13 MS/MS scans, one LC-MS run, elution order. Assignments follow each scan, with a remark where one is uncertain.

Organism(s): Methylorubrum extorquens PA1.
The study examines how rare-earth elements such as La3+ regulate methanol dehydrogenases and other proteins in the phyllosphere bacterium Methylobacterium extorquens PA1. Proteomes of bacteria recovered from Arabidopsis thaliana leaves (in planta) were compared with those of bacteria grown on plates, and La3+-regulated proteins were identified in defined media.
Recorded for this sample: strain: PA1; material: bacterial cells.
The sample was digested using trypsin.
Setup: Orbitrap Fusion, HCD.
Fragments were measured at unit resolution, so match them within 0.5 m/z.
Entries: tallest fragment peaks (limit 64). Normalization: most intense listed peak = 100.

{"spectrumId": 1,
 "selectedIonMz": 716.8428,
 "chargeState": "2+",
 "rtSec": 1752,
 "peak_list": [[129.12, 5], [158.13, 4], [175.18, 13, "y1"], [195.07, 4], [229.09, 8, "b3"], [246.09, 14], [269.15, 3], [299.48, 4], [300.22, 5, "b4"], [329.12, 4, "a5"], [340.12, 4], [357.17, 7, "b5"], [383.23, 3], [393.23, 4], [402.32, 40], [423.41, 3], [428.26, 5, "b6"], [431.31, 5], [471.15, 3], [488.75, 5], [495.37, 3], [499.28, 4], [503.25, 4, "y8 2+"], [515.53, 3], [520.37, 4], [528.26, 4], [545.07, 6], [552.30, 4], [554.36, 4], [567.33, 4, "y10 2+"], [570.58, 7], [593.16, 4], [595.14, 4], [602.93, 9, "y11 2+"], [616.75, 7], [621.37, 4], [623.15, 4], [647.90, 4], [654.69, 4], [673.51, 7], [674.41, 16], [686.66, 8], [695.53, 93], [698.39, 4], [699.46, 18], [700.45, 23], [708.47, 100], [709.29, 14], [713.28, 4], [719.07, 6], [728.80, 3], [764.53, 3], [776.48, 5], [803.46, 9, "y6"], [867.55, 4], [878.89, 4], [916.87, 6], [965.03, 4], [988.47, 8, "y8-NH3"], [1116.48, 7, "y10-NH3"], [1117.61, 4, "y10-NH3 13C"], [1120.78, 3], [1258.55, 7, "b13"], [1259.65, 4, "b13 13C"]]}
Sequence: (carb)-GGAAGASDLTERER, probability 0.85
Bond coverage: 6 of 13
Protein match: Glutathione synthetase (gshB, A0AAX3WL19)

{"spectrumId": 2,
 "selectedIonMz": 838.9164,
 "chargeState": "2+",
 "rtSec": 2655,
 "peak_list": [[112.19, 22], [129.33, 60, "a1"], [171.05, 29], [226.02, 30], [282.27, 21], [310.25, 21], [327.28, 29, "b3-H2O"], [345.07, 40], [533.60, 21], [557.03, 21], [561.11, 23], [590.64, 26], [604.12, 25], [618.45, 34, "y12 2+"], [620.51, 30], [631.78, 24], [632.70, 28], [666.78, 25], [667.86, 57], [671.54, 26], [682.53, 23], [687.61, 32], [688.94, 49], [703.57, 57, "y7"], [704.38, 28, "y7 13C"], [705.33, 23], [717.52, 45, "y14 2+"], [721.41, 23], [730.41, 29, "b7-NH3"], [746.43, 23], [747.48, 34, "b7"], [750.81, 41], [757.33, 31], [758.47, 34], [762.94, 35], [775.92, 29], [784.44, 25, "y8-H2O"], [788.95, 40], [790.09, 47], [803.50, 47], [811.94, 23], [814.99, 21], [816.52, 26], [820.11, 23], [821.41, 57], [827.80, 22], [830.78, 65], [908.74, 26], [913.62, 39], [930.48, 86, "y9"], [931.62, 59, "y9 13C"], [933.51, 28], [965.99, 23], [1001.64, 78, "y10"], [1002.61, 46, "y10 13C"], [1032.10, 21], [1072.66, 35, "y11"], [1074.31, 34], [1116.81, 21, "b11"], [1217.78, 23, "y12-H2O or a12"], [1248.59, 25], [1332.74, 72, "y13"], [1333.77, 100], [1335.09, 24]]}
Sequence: (fo)-KSTPYAAQVAAEDAAR, probability 0.40; else K(fo)STPYAAQVAAEDAAR, probability 0.25; else KS(fo)TPYAAQVAAEDAAR, probability 0.20
Protein match: Small ribosomal subunit protein uS11 (rpsK, A9W4R7)

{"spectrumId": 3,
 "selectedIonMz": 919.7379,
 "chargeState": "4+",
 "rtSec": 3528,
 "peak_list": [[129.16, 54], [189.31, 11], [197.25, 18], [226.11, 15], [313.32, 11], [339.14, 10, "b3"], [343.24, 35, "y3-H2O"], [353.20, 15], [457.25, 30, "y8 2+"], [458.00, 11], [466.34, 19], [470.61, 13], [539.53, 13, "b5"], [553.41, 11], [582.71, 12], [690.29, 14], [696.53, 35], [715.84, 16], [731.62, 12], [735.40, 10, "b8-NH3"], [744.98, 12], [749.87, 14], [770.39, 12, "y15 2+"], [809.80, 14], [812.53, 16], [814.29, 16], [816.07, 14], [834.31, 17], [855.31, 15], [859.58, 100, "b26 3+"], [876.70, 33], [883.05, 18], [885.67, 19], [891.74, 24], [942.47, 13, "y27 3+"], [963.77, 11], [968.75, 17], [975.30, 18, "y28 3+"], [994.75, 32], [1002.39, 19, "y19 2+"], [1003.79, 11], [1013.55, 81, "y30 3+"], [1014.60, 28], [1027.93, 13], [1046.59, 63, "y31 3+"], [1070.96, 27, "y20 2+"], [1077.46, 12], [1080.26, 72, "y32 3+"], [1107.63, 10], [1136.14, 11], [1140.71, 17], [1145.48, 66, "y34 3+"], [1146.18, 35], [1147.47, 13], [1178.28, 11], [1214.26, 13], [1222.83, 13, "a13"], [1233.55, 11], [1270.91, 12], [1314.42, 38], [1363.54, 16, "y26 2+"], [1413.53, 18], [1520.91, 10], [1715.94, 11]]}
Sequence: LKPVTVGGVVVSNATLHNEGYVQGVGADGEPIREGR selected as M+1, probability 0.45; else LKPVTVGGVVVSNATLHN(deam)EGYVQGVGADGEPIREGR, probability 0.35
Protein match: DNA ligase (ligA, A9VWA4)

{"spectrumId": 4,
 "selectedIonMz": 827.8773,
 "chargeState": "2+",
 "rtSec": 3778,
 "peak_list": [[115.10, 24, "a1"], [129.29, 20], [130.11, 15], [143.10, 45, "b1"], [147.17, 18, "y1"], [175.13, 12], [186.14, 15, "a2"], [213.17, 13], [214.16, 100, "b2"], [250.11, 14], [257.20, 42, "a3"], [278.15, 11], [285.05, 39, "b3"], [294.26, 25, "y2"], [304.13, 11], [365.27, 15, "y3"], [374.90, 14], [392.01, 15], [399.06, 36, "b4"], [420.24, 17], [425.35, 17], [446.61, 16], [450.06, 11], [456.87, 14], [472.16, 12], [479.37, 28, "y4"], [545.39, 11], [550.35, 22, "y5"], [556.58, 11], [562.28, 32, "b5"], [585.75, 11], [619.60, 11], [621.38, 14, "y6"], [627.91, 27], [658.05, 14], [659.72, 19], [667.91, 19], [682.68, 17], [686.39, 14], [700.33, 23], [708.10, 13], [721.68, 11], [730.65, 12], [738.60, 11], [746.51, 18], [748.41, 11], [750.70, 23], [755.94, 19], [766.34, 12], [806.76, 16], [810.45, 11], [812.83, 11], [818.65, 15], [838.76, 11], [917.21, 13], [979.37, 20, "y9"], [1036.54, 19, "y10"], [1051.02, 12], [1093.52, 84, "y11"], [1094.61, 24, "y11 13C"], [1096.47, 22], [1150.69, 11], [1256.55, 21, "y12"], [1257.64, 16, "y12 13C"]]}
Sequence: (carb)-VAANYGGNDEAANAFK, probability 0.90
Bond coverage: 13 of 15

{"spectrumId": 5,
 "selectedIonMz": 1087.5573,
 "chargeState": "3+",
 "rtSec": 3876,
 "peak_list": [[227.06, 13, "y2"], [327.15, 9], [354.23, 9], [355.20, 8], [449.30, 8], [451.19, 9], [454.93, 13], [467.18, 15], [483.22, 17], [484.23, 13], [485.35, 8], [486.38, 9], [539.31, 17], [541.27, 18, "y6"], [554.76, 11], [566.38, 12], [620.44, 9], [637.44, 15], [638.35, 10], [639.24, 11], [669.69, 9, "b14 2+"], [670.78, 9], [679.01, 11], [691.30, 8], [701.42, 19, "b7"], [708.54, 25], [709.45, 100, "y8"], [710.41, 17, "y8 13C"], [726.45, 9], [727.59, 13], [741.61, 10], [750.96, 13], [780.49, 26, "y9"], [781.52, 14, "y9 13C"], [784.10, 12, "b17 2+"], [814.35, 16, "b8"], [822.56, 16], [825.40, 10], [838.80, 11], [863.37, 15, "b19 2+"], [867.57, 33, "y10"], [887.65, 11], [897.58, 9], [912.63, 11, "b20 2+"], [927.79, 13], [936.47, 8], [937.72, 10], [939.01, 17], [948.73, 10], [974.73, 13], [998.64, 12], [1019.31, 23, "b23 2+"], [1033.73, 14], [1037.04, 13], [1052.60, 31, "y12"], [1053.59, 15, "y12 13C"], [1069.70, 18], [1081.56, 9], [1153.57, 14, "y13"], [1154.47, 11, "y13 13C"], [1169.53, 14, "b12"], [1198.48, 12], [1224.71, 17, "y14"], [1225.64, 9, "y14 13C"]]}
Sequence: GSADRLTLIQGGPAGATTGVAAAATGQSAPAGGTVHA, probability 0.90
Bond coverage: 15 of 36
Protein match: Vitamin B12-dependent ribonucleotide reductase (Mchl_1231, B7KQ83)

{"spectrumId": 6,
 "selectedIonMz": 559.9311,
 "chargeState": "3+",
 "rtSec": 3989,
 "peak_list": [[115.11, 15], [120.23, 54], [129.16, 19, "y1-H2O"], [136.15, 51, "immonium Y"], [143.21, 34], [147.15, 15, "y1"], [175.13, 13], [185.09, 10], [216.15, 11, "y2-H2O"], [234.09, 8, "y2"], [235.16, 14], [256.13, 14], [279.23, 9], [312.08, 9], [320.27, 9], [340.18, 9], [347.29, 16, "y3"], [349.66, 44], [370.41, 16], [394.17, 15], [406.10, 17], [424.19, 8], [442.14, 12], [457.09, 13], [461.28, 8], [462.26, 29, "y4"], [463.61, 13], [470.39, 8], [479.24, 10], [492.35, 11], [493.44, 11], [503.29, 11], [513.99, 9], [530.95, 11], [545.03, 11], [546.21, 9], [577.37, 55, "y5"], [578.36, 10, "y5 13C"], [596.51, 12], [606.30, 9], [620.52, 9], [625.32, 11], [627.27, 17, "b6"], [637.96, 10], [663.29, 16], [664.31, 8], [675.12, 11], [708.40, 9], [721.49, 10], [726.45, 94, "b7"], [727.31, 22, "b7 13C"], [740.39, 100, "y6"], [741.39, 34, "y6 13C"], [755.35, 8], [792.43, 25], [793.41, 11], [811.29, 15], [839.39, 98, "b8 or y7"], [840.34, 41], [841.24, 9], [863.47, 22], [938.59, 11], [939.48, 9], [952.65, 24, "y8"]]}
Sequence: DN(deam)GMHAVIVYDDLSK, probability 0.95
Bond coverage: 8 of 14
Protein match: ATP synthase subunit alpha (atpA, A9W2R3)

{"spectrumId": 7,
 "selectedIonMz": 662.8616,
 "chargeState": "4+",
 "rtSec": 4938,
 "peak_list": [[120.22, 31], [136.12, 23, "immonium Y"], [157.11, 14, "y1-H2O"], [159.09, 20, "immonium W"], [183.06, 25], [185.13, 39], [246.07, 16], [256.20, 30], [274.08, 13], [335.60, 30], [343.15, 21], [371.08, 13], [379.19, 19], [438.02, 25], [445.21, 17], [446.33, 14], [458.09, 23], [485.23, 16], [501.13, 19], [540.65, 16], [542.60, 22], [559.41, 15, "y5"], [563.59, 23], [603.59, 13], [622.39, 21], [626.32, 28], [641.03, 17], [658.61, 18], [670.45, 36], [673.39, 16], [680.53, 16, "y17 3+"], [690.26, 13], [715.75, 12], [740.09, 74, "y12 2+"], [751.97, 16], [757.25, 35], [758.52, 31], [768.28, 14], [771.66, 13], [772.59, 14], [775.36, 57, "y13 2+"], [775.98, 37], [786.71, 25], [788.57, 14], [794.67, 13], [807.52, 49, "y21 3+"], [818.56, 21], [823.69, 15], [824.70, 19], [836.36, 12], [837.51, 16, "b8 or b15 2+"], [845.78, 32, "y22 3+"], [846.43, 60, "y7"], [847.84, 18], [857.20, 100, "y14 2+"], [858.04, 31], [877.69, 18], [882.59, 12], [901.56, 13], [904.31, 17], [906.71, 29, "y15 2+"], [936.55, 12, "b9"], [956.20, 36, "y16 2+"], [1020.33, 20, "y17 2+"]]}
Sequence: IN(deam)GNPIKVVYAYSRPEWTALVTR, probability 0.90; else INGN(deam)PIKVVYAYSRPEWTALVTR, probability 0.05
Bond coverage: 10 of 22

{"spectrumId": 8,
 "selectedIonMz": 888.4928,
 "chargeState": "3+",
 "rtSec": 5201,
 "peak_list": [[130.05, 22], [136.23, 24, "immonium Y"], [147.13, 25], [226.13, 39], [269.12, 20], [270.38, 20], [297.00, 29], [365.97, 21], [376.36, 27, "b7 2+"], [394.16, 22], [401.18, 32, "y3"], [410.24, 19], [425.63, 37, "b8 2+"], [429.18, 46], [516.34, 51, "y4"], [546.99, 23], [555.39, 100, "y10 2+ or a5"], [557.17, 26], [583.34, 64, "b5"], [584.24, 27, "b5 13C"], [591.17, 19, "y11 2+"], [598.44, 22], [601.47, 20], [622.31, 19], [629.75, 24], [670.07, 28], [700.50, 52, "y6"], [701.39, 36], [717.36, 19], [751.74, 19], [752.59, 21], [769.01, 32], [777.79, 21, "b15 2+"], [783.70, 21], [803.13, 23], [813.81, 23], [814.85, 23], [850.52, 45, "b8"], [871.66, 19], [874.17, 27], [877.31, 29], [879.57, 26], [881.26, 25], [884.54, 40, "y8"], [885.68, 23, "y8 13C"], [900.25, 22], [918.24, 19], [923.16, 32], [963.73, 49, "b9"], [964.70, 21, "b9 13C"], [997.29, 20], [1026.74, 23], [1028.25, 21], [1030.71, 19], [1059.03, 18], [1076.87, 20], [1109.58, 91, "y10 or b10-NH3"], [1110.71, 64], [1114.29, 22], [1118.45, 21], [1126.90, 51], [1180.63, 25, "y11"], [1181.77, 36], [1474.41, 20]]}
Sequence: RQGQIPAVIYGGN(deam)QAPQAIAIDLIR, probability 0.60; else RQGQIPAVIYGGNQ(deam)APQAIAIDLIR, probability 0.20; else RQGQIPAVIYGGNQAPQ(deam)AIAIDLIR, probability 0.10
Protein match: Large ribosomal subunit protein bL25 (rplY, A9W5L4)

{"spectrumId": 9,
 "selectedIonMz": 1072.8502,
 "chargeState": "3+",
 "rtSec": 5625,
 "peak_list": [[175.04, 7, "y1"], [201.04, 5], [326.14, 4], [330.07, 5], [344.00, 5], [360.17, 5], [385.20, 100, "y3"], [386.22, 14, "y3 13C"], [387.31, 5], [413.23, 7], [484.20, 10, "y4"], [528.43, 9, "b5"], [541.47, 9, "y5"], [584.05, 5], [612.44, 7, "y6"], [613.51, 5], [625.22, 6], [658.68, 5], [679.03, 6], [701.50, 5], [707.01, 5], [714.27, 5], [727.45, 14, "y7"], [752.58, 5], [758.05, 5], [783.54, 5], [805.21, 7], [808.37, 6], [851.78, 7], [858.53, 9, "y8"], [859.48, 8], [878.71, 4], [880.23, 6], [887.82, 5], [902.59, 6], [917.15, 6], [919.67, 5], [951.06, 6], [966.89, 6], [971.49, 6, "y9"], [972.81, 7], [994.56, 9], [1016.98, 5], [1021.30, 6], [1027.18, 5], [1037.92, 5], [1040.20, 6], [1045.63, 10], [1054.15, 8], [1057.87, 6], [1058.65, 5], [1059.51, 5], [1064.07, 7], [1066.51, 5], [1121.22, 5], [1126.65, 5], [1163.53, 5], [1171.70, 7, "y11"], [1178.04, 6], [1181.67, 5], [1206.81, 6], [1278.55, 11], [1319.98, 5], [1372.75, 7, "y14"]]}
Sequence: VVSEITESNGSSSM(ox)ASVC(cam)GGSLSLMDAGVPLR selected as M+3, probability 0.75; else VVSEITESN(deam)GSSSM(ox)ASVC(cam)GGSLSLMDAGVPLR selected as M+2, probability 0.15
Protein match: Polyribonucleotide nucleotidyltransferase (pnp, A9W8P8)

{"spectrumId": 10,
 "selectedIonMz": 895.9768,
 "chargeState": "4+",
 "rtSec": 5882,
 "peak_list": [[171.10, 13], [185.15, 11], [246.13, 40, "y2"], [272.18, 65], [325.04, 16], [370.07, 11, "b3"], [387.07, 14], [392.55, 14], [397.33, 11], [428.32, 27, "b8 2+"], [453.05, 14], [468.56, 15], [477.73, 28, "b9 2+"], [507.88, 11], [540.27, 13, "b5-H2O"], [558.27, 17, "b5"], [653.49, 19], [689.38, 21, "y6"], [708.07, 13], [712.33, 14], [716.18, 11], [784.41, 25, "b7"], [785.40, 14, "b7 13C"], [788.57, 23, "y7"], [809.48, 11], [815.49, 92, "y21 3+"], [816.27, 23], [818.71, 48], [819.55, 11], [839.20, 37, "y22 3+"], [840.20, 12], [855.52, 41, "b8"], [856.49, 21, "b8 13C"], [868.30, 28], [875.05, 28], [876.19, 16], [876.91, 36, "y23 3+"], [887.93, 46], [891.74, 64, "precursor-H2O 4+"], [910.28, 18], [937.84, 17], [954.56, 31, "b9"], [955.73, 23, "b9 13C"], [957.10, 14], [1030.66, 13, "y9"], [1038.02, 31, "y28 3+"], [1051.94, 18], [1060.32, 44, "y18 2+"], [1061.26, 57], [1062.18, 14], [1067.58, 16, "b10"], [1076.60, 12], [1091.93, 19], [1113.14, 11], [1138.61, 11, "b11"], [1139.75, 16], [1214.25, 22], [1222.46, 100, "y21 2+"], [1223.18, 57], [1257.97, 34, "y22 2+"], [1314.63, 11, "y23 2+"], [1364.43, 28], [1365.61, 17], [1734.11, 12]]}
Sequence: (fo)-HGFTSLLAVIAPNLPC(cam)KPNTLMFNKVTINDAR, probability 0.80

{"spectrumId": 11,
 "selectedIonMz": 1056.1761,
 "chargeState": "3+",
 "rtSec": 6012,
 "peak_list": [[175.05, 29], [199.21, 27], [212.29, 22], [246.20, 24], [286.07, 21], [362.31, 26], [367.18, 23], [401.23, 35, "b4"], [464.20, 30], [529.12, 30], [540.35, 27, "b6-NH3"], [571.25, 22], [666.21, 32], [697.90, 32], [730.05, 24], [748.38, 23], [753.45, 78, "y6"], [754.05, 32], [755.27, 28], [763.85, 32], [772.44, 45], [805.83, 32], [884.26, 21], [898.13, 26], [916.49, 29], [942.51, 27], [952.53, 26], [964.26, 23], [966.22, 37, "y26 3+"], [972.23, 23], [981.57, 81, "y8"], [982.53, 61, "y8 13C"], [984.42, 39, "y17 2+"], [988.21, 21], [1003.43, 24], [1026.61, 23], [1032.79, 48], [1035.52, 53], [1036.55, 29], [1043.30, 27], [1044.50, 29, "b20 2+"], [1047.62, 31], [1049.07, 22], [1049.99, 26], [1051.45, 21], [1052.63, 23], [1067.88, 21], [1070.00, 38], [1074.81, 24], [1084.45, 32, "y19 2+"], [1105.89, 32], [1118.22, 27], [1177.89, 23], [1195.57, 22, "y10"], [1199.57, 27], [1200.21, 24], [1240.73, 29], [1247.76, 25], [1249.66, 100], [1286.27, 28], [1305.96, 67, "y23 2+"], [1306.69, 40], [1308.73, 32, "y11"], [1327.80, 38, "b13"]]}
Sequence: VGN(deam)EGVITVEEAKTAETELDVVEGMQFDR, probability 0.75

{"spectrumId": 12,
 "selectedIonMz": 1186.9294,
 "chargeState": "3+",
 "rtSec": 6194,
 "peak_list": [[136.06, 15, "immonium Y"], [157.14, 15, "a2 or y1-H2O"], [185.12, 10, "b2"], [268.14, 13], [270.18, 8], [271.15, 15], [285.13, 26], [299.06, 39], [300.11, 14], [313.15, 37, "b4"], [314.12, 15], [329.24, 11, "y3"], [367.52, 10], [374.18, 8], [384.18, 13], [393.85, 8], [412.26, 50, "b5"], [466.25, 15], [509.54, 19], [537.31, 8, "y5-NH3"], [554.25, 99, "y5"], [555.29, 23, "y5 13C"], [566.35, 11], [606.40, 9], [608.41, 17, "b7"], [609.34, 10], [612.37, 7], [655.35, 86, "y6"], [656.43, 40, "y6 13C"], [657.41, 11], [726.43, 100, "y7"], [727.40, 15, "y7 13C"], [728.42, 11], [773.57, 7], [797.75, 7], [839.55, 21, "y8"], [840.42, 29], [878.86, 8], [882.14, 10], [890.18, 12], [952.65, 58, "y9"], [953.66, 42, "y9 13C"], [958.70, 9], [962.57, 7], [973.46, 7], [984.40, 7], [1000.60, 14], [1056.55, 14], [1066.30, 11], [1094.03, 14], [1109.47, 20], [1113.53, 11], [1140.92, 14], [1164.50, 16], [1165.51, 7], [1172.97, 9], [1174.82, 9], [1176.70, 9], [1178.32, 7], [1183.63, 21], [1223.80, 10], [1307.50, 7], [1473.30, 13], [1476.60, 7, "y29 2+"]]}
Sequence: AIGAVPVPTVMN(deam)GGGFGPTGNDYYGNVLLATPQGPR, probability 0.40; else AIGAVPVPTVMNGGGFGPTGNDYYGN(deam)VLLATPQGPR, probability 0.25; else AIGAVPVPTVMNGGGFGPTGN(deam)DYYGNVLLATPQGPR, probability 0.15

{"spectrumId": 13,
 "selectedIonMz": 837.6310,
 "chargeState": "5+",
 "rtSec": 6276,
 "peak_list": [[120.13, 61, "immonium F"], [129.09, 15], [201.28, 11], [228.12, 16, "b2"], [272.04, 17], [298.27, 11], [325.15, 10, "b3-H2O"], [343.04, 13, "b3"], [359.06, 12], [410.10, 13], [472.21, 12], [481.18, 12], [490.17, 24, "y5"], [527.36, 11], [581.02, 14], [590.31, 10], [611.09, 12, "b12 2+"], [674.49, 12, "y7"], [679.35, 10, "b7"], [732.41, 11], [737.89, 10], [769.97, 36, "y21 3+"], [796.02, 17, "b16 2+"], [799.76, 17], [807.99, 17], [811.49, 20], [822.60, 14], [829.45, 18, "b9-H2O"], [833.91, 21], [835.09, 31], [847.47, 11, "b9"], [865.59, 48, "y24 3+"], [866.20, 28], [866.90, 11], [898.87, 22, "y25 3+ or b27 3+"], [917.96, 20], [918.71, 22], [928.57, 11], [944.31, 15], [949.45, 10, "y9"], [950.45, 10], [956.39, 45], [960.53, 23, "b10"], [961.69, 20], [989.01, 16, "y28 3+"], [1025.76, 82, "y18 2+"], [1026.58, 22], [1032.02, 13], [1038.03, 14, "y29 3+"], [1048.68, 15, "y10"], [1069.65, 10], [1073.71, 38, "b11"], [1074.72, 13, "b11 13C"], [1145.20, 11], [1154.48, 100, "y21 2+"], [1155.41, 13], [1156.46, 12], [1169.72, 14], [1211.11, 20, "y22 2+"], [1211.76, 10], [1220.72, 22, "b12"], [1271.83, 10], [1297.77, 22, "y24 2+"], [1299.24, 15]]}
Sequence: (carb)-AIDAAGHPALLFVDGVSSIGSLPFKADEWKVDC(cam)AIAGSQK, probability 0.35